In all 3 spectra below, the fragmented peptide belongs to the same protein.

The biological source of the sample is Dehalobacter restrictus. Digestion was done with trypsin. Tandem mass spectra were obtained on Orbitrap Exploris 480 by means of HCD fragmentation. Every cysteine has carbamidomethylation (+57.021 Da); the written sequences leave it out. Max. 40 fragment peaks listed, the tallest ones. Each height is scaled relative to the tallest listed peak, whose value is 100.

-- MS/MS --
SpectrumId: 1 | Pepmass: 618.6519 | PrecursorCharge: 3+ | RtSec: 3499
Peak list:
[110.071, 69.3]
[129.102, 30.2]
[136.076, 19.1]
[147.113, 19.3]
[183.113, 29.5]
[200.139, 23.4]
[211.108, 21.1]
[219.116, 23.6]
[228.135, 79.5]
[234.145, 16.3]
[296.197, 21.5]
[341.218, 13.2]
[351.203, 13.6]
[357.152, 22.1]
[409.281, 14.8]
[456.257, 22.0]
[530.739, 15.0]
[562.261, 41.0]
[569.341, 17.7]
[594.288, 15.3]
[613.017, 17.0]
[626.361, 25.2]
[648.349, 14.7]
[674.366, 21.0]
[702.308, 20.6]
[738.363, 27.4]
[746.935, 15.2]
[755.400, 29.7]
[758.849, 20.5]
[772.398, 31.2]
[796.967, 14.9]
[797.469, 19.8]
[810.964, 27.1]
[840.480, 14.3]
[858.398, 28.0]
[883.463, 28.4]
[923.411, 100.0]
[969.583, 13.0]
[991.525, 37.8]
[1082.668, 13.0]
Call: RVAELGEQITNEYFGK
Confidence: 99%
Alternative assignments: none
Peak identities: y1-H2O = 129.102, b7 = 755.400, b8 = 883.463, y7 = 858.398, b6 = 626.361, b4 = 456.257, y1 = 147.113, imm Y = 136.076, b5 = 569.341, y3 = 351.203

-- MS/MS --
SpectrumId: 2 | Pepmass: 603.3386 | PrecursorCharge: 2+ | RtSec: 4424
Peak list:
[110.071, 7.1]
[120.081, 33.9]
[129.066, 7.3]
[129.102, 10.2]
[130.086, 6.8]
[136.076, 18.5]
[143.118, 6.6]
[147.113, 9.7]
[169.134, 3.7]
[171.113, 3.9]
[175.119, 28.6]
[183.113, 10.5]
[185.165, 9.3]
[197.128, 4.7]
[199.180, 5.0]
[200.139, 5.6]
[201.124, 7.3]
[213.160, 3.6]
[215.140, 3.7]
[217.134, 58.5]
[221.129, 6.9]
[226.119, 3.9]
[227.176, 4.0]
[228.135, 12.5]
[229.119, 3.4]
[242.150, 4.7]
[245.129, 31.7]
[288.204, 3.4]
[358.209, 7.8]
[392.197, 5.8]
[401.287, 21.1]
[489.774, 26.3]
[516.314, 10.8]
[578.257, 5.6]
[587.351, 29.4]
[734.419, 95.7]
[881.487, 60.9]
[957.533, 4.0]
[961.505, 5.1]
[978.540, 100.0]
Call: GAVPFFADLIR
Confidence: 99%
Alternative assignments: none
Peak identities: y8 = 978.540, y6 = 734.419, y7 = 881.487, internal PF-CO = 217.134, imm F = 120.081, internal PF = 245.129, y5 = 587.351, y1 = 175.119, y8^2+ = 489.774, y3 = 401.287, b3 = 228.135, y4 = 516.314, internal DL-CO = 201.124, b2 = 129.066, internal AV-CO = 143.118, internal PFF = 392.197, internal PFFAD = 578.257, a3 = 200.139, internal LI-CO = 199.180, internal VP = 197.128, internal LI = 227.176, internal AV = 171.113, internal VP-CO = 169.134, y2 = 288.204, internal DL = 229.119

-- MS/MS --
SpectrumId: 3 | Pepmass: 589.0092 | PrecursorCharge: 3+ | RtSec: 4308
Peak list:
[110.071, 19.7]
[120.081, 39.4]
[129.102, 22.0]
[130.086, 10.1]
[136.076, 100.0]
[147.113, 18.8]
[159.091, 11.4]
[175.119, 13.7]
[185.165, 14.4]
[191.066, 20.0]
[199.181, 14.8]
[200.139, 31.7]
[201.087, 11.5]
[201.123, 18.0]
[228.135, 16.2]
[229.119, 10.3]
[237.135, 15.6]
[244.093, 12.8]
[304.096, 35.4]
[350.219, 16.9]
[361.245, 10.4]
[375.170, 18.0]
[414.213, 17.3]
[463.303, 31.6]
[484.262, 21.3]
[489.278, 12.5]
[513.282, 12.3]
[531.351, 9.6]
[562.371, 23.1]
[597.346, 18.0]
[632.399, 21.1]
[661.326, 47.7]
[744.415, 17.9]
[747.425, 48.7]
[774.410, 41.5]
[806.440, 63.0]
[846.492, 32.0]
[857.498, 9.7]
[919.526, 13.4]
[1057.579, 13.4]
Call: HVLIVEDIVDTGLTLK
Confidence: 99%
Alternative assignments: none
Peak identities: b7 = 806.440, y7 = 747.425, y8 = 846.492, b4 = 463.303, b5 = 562.371, y1-H2O = 129.102, y6 = 632.399, imm H = 110.071, y1 = 147.113, b14-H2O^2+ = 744.415, b3 = 350.219, b2 = 237.135, b8 = 919.526, y10-NH3 = 1057.579, y3 = 361.245, y1-NH3 = 130.086, y5 = 531.351

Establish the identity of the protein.
Hypoxanthine phosphoribosyltransferase (hpt, A0A857DIX6).

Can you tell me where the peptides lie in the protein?
RVAELGEQITNEYFGK (18-33), GAVPFFADLIR (43-53), HVLIVEDIVDTGLTLK (93-108).

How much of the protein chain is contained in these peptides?
Residue count: 43 covered of 179 total (24%).